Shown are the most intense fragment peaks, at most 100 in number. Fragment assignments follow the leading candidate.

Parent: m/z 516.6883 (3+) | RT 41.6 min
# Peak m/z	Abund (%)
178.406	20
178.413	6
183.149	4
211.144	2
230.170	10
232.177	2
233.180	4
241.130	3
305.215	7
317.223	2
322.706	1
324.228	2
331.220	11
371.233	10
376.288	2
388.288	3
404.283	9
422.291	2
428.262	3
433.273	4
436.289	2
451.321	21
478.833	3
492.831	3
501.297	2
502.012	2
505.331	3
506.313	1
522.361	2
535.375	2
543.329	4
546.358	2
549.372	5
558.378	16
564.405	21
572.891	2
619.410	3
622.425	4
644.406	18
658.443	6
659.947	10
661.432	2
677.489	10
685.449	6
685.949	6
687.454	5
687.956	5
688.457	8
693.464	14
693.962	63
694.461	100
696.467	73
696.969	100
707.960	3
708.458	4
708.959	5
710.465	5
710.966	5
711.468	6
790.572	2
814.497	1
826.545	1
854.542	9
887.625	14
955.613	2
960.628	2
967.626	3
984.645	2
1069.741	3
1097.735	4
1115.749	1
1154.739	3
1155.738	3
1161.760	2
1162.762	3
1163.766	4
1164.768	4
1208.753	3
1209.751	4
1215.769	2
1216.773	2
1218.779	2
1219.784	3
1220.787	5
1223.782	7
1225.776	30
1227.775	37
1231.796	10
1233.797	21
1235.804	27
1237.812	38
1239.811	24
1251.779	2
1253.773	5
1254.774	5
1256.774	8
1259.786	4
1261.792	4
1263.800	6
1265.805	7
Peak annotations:
451.321  y1
564.405  y2
677.489  y3
790.572  y4
887.625  y5
572.891  y7^2
404.283  b1
505.331  b2
661.432  b3
331.220  b3^2
436.289  b5^2
984.645  b6
492.831  b6^2
1097.735  b7
549.372  b7^2
644.406  b3-NH3
322.706  b3-NH3^2
371.233  b4-NH3^2
854.542  b5-NH3
967.626  b6-NH3
376.288  a1
1069.741  a7
305.215  intact tag
Rank 1: (tmtpro)-VTRPLLLK(tmtpro)
Conf.: confident, 99%
Mods: a TMTpro tag on the N-terminus and a TMTpro tag on K8; Calculated monoisotopic mass: 1547.0420 Da; Matched intensity: 17%; Bond coverage: 7 of 7; Protein match: Copine-7 (CPNE7, Q9UBL6); Position in protein: 201-208; Species: Homo sapiens; Precursor neutral mass: 1547.043 Da

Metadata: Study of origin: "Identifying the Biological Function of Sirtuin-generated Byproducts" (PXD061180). The analysed material came from Homo sapiens. Conditions of this sample: strain: HCT116; material: cell lysate; extract: soluble fraction after 48-58 °C heat gradient; multiplexed treatments: water control, O-acetyl-ADP-ribose, ADP-ribose, nicotinamide, NAD, AMP (1 mM each). Protease: trypsin. Mass spectrometer: Orbitrap Fusion Lumos. Fragmentation method: HCD.